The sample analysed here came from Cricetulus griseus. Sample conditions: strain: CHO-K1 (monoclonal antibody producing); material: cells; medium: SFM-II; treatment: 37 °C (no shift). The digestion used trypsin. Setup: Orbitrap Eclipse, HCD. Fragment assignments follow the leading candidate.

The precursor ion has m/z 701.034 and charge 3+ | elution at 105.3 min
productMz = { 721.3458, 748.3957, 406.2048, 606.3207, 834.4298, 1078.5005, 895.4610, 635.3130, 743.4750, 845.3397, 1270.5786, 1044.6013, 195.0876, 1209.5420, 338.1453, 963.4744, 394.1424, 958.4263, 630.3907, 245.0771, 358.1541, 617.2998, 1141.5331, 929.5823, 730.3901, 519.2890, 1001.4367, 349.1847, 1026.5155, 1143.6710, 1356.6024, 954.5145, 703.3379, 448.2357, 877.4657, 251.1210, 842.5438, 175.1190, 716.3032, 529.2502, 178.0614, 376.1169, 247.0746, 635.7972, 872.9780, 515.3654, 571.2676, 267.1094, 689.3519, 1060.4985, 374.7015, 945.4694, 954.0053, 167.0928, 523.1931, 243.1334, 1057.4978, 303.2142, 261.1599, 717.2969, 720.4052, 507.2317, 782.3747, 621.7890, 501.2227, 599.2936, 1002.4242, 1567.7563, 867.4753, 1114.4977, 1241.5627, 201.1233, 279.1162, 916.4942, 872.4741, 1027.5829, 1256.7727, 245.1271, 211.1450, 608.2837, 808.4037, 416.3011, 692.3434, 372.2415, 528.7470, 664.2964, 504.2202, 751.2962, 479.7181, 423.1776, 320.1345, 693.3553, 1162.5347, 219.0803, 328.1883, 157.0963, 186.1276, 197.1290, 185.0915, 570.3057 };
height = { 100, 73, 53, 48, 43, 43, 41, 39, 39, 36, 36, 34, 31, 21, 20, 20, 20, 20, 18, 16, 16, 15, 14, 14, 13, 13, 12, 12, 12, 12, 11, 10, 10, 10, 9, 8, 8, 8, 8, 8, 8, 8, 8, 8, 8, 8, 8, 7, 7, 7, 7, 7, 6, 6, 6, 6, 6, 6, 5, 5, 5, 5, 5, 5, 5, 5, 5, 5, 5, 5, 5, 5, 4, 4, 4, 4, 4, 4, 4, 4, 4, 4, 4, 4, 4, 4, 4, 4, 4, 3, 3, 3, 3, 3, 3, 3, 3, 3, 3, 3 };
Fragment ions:
a2 167.0928
b2 195.0876
y2 303.2142
internal LVD 328.1883
b3 358.1541
y6++ 372.2415
y3 416.3011
b8++ 423.1776
b9++ 479.7181
y4 515.3654
b10++ 529.2502
y5 630.3907
b7 716.3032
y13-NH3++ 720.4052
y6 743.4750
y7 842.5438
b8 845.3397
y16++ 872.4741
y16++ isotope 872.9780
y8 929.5823
y17++ 954.0053
y17++ isotope 954.5145
b9 958.4263
y9-NH3 1027.5829
y9 1044.6013
b10 1057.4978
y10 1143.6710
b12-H2O 1241.5627
y11 1256.7727
Hits:
* GHYTEGAELVDSVLDVIRK: 0.99
Mods: none
Chemical formula: C92H149N25O31
Calculated mass: 2100.0851 Da
Share of listed intensity explained: 26%
Bond coverage: 13 of 18
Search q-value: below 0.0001
Stretches of unproven order: G1-H2, T4-A7, R18-K19
Probably mixed in: EHAPSIIFMDEIDSIGSSR, charge 3, m/z 702.00; its peaks: y1 175.1190, b2 267.1094, b3 338.1453, y3 349.1847, y4 406.2048, y5 519.2890, y6 606.3207, b6 635.3130, y7 721.3458, b7 748.3957, y8 834.4298, b8 895.4610, y9 963.4744, y10 1078.5005, b10 1141.5331, y11 1209.5420, b11 1270.5786, y12 1356.6024